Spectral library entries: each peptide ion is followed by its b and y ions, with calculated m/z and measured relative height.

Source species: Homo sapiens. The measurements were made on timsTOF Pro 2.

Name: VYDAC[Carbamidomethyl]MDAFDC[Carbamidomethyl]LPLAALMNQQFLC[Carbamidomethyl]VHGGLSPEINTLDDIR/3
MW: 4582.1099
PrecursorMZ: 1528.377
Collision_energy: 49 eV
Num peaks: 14
403.230 519 y3
855.301 597 b7
868.452 999 y16++
948.468 298 y17++
1078.544 402 y19++
1185.611 298 y10
1206.602 402 y21++
1272.643 753 y11
1348.464 661 b11
1385.727 130 y12
1461.548 584 b12
1561.792 311 y28++
1618.334 298 y29++
1656.244 130 b29++

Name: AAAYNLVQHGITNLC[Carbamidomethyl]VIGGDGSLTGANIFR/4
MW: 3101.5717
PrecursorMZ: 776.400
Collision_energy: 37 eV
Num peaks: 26
389.714 720 y7++
446.256 651 y8++
491.225 383 b5
549.314 593 y4
569.804 999 b11++
604.307 279 y12++
604.309 500 b6
620.328 720 b12++
620.352 314 y5
632.818 139 y13++
677.349 163 b13++
677.373 964 y6
689.360 546 y14++
703.377 755 b7
733.891 232 b14++
778.421 616 y7
875.451 418 y17++
891.505 407 y8
968.495 500 b9
978.537 523 y9
1035.558 476 y10
1138.600 256 b11
1150.585 116 y11
1264.628 116 y13
1363.706 128 y26++
1377.712 116 y14

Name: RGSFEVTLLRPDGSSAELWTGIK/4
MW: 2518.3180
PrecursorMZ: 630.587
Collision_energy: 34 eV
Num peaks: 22
301.162 373 b3
317.218 515 y3
418.266 253 y4
448.230 343 b4
577.273 999 b5
580.333 559 b10++
604.345 283 y5
676.341 186 b6
686.373 276 b12++
717.429 75 y6
758.891 149 y14++
777.389 75 b7
801.915 171 b15++
815.433 89 y15++
837.434 201 b16++
846.472 559 y7
890.473 581 b8
901.955 522 b17++
917.509 365 y8
922.499 924 y17++
958.497 224 b18++
1004.541 470 y9

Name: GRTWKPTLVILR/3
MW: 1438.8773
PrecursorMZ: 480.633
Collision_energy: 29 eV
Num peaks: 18
214.130 202 b2
288.203 113 y2
315.178 85 b3
315.180 239 b5++
363.706 247 b6++
401.287 247 y3
406.274 105 y7++
414.230 138 b7++
470.321 158 y8++
500.355 481 y4
501.257 623 b4
576.848 113 b10++
613.440 999 y5
629.352 991 b5
714.487 202 y6
726.405 356 b6
811.540 303 y7
940.536 85 b8

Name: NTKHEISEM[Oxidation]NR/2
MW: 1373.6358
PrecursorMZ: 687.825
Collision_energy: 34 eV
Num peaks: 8
565.240 211 y4
610.294 999 b5
652.272 845 y5
765.356 461 y6
810.410 423 b7
894.399 461 y7
939.453 845 b8
1031.458 442 y8

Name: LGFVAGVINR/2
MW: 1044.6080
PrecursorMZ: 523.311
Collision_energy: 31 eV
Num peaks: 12
289.162 194 y2
318.181 299 b3
402.246 233 y3
417.250 79 b4
501.314 207 y4
545.308 33 b6
558.336 835 y5
629.373 999 y6
644.377 105 b7
728.441 279 y7
875.510 89 y8
932.531 233 y9

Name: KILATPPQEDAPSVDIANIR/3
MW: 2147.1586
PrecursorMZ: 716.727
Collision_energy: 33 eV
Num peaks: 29
312.708 378 b6++
361.234 212 b7++
402.246 393 y3
426.307 269 b4
473.283 564 y4
489.785 331 b9++
492.777 999 y9++
527.355 725 b5
528.296 300 y10++
547.298 264 b10++
582.817 150 b11++
586.367 145 y5
624.408 109 b6
701.394 543 y6
721.461 119 b7
762.886 305 y14++
800.462 352 y7
811.413 331 y15++
849.519 52 b8
887.495 445 y8
897.455 57 y17++
978.562 52 b9
984.547 295 y9
1055.584 223 y10
1093.589 280 b10
1164.626 342 b11
1170.611 52 y11
1299.654 124 y12
1524.765 135 y14

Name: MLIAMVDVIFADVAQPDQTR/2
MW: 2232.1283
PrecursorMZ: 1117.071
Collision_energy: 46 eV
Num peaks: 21
245.132 573 b2
358.216 512 b3
404.225 682 y3
560.294 682 b5
616.305 487 y5
659.362 682 b6
744.363 463 y6
815.401 999 y7
873.457 451 b8
914.469 719 y8
986.541 353 b9
1100.533 548 y10
1133.610 280 b10
1204.647 122 b11
1247.601 621 y11
1319.674 329 b12
1360.686 134 y12
1418.742 122 b13
1459.754 122 y13
1574.781 341 y14
1673.849 268 y15

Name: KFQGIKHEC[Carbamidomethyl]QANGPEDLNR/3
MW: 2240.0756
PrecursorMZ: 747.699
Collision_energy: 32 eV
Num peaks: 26
276.171 418 b2
372.188 410 y6++
402.246 311 y3
404.229 254 b3
420.248 491 b7++
484.769 360 b8++
574.335 410 b5
628.814 573 b10++
646.315 90 y5
664.332 377 b11++
702.430 729 b6
721.354 237 b12++
743.368 598 y6
749.865 393 b13++
770.334 999 y13++
800.390 82 y7
839.489 139 b7
890.923 205 y15++
914.433 344 y8
919.434 328 y16++
920.426 467 b16++
983.463 401 y17++
985.470 377 y9
1056.998 344 y18++
1327.658 82 b11
1402.602 205 y12

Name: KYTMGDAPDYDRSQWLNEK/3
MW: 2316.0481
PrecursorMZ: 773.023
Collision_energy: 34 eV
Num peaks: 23
292.166 408 b2
390.198 539 y3
393.213 175 b3
503.282 408 y4
524.254 146 b4
581.275 73 b5
669.826 569 y10++
689.362 197 y5
696.302 233 b6
707.309 175 b12++
767.339 379 b7
775.865 357 y12++
811.384 999 y13++
868.897 284 y14++
897.408 335 y15++
904.452 467 y7
962.928 262 y16++
964.436 175 b16++
979.419 350 b9
1013.452 503 y17++
1085.979 314 b18++
1094.984 379 y18++
1621.760 204 y13